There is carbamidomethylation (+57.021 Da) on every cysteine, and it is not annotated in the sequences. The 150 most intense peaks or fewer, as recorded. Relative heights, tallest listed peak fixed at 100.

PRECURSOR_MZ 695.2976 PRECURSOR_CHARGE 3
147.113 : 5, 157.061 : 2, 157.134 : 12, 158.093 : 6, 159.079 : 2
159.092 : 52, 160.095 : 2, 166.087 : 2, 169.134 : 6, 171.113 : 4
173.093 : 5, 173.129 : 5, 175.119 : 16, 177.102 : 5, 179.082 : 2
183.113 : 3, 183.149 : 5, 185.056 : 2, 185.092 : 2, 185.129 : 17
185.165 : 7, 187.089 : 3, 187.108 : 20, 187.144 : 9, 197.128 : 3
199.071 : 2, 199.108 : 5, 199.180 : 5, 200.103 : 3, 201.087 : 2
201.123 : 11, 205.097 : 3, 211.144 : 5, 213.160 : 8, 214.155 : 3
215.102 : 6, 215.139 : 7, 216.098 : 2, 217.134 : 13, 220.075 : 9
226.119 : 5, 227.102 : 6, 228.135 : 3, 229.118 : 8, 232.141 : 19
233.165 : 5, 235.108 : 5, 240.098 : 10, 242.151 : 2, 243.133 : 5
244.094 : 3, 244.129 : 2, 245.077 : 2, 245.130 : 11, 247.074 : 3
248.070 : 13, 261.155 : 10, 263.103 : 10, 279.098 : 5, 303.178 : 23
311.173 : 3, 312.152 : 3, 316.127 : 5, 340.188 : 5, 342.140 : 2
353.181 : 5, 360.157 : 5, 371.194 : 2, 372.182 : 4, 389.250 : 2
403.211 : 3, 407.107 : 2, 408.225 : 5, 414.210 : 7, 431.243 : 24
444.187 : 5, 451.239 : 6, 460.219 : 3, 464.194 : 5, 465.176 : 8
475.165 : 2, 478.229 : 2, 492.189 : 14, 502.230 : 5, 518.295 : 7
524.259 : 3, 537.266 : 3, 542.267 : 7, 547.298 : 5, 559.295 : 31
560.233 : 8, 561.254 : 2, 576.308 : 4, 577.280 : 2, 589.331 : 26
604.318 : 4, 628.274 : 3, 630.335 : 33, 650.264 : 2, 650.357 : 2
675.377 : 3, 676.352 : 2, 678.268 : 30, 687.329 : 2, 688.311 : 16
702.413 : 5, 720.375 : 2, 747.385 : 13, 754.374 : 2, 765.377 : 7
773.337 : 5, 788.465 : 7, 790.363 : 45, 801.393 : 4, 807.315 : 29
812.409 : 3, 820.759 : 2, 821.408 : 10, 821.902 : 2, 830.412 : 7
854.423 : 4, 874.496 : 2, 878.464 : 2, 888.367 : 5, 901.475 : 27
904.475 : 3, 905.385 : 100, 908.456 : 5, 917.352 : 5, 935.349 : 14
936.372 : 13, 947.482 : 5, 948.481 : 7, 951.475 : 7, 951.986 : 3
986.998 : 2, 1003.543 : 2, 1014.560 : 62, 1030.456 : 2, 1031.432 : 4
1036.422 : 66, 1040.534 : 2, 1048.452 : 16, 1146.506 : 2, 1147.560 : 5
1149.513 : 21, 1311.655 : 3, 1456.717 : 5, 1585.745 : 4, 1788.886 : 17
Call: CSPFWEQLMDCAQQAGR
Confidence: almost certain
Other possibilities: nothing close
Modified residues: only the fixed ones
Molecular formula: C87H130N26O28S3
Monoisotopic mass: 2082.8710 Da
Mass error: -0.0 ppm
Organism: Nematostella vectensis
Ion assignments: 175.119 y1 | 232.141 y2 | 303.178 y3 | 431.243 y4 | 559.295 y5 | 630.335 y6 | 790.363 y7 | 905.385 y8 | 1036.422 y9 | 1149.513 y10 | 248.070 b2 | 492.189 b4 | 678.268 b5 | 807.315 b6 | 1048.452 b8 | 158.093 y1-NH3 | 414.210 y4-NH3 | 542.267 y5-NH3 | 773.337 y7-NH3 | 888.367 y8-NH3 | 444.187 y8-H2O²⁺ | 917.352 b7-H2O | 1030.456 b8-H2O | 1031.432 b8-NH3 | 220.075 a2 | 464.194 a4 | 185.092 internal SP | 200.103 internal AQ | 214.155 internal QL-CO | 217.134 internal PF-CO | 242.151 internal QL | 245.130 internal PF | 247.074 internal MD | 316.127 internal WE | 353.181 internal EQL-H2O | 360.157 internal LMD | 371.194 internal EQL | 407.107 internal MDC | 502.230 internal EQLM | 688.311 internal PFWEQ | 801.393 internal PFWEQL | 159.092 immonium W | 160.095 immonium W+i

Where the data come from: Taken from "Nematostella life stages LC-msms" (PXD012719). The origin of the sample is Nematostella vectensis. Eggs dejellied with cysteine; lysis in 8 M urea/ammonium bicarbonate, DTT/iodoacetamide, trypsin digestion, C18 StageTip desalting; nanoUHPLC 180-min gradient on 50 cm PepMap C18, Q Exactive Plus, data-dependent top-15 HCD. The protease used was trypsin. Fragment peaks have been charge-reduced to 1+ wherever their charge could be determined.